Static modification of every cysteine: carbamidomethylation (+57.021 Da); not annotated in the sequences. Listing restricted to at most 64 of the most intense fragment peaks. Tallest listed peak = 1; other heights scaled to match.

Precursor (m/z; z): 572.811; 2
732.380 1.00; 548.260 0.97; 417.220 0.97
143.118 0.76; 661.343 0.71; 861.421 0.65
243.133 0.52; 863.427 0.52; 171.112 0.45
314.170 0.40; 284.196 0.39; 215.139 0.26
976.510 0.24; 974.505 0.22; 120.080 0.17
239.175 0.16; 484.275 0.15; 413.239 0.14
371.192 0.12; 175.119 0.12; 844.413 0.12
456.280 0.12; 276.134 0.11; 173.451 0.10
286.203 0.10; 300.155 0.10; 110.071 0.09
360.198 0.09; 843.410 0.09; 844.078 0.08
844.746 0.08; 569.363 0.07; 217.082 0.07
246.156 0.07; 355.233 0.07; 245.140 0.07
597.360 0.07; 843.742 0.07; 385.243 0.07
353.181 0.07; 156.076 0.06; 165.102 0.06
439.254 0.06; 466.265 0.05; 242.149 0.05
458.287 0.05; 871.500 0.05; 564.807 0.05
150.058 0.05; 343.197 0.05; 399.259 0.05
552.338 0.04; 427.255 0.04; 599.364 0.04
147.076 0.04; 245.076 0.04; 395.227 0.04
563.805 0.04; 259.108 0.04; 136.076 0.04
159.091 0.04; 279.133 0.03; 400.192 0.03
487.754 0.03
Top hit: GILEALMGNAR
Confidence: very high
Other possibilities: none close
Mods: none
Molecular formula: C48H85N15O15S
Share of listed intensity explained: 73%
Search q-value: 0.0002
Source protein: Regulatory protein AsnC (asnC, P0ACI8)
Position in protein: 12-22
Protein's organism: Escherichia coli
Measured neutral mass: 1143.607 Da
Residues the ladder does not order: G1-I2
Fragment annotation: 175.119 [y1] | 246.156 [y2] | 360.198 [y3] | 417.220 [y4] | 548.260 [y5] | 661.343 [y6] | 732.380 [y7] | 861.421 [y8] | 974.505 [y9] | 487.754 [y9^2] | 171.112 [b2] | 284.196 [b3] | 413.239 [b4] | 484.275 [b5] | 597.360 [b6] | 400.192 [y4-NH3] | 843.410 [y8-H2O] | 395.227 [b4-H2O] | 466.265 [b5-H2O] | 143.118 [a2] | 385.243 [a4] | 456.280 [a5] | 569.363 [a6] | 563.805 [precursor-H2O^2] | 215.139 [internal-LE-CO] | 243.133 [internal-LE] | 314.170 [internal-LEA] | 427.255 [internal-ILEA]

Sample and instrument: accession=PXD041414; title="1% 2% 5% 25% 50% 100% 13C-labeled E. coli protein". The sample was sourced from Escherichia coli. Sample details: material: cells; medium: M9 minimal medium with glucose; extract: TCA-acetone protein extract, FASP tryptic digest; treatment: 13C-glucose labelling; dose: 5% 13C atom abundance. Proteins were digested with trypsin. For these measurements the instrument was Orbitrap Fusion and fragmentation was done by HCD.